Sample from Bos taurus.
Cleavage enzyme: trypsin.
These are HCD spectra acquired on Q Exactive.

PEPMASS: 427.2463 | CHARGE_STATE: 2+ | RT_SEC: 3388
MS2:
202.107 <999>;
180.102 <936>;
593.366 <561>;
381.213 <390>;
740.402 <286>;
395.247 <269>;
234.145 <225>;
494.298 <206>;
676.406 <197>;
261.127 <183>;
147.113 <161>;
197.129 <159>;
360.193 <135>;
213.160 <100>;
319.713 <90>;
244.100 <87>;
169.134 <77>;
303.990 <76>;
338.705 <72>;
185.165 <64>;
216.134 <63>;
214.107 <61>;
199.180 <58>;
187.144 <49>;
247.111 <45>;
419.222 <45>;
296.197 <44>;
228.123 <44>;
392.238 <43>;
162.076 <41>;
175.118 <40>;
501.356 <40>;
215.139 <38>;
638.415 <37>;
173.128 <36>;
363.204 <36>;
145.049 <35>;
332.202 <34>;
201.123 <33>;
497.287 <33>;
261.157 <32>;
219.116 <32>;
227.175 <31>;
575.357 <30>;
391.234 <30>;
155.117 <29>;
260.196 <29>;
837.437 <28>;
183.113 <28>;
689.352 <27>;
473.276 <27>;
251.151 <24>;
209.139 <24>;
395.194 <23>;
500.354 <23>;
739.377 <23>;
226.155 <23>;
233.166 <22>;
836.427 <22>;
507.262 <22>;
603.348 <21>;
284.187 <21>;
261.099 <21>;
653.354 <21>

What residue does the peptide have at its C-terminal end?
Residue: lysine (K).

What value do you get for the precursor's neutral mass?
852.478 Da, found by subtracting 1.00728 from the m/z and multiplying the difference by 2.

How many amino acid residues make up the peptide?
Number of residues: 7.

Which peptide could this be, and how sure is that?
- LM(+15.99)VIFSK - confident

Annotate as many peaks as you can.
m/z 147.113: y(1)
m/z 234.145: y(2)
m/z 381.213: y(3)
m/z 494.298: y(4)
m/z 593.366: y(5)
m/z 740.402: y(6)
m/z 261.127: b(2)
m/z 360.193: b(3)
m/z 473.276: b(4)
m/z 216.134: y(2)-H2O
m/z 363.204: y(3)-H2O
m/z 575.357: y(5)-H2O
m/z 676.406: y(6)-CH4SO
m/z 197.129: b(2)-CH4SO
m/z 296.197: b(3)-CH4SO
m/z 332.202: a(3)
m/z 395.247: parent-CH4SO(2+)
m/z 507.262: int(M(+15.99)VIF)

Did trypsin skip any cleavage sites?
Zero missed sites.